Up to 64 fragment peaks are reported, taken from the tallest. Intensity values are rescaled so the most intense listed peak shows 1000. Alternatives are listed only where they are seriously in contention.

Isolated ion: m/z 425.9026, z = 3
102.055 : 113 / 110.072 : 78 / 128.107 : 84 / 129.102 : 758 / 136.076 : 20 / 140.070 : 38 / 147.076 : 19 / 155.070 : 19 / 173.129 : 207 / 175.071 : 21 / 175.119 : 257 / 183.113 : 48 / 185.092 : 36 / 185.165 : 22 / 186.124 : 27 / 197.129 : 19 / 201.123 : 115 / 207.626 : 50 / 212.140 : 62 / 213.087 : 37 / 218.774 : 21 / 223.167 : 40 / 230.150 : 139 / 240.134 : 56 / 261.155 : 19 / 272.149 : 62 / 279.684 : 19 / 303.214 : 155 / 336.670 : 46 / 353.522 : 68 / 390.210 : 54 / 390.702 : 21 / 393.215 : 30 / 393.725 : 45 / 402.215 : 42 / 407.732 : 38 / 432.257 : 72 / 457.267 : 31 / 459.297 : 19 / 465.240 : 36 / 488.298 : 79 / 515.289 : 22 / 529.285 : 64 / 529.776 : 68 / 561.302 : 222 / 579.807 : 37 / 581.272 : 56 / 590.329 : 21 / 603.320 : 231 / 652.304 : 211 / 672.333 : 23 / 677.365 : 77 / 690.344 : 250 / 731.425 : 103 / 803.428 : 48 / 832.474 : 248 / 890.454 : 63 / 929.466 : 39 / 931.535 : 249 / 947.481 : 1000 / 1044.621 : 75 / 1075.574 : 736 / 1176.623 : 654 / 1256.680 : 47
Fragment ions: 175.119 -> y1 +R, 303.214 -> y2 +K, 432.257 -> y3 +E, 561.302 -> y4 +E, 690.344 -> y5 +E, 803.428 -> y6 +L, 402.215 -> y6 2+, 890.454 -> y7 +S, 947.481 -> y8 +G, 1075.574 -> y9 +K, 1176.623 -> y10 +T, 201.123 -> b2 +VT, 207.626 -> y3-H2O 2+, 272.149 -> y4-H2O 2+, 672.333 -> y5-H2O, 336.670 -> y5-H2O 2+, 393.215 -> y6-H2O 2+, 929.466 -> y8-H2O, 465.240 -> y8-H2O 2+, 529.285 -> y9-H2O 2+, 529.776 -> y9-NH3 2+, 579.807 -> y10-H2O 2+, 183.113 -> b2-H2O, 173.129 -> a2, 186.124 -> internal KG, 212.140 -> internal TK-H2O, 230.150 -> internal TK, 102.055 -> immonium E
Assignment: VTKGSLEEEKR
Reliability: 0.99
Other candidates: nothing close
PTMs: none; Monoisotopic mass: 1274.6830 Da; Precursor mass error: +2.3 ppm; Bond coverage: 10 of 10; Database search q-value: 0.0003; Protein: Nuclear mitotic apparatus protein 1 (NUMA1, Q14980); Taxon: Homo sapiens; Order not shown by the fragments: none

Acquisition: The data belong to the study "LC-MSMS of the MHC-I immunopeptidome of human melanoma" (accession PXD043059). organism=Homo sapiens. Sample details: extract: MHC class I immunoprecipitated peptides. The peptides were not produced by a protease digestion step. Which instrument? orbitrap.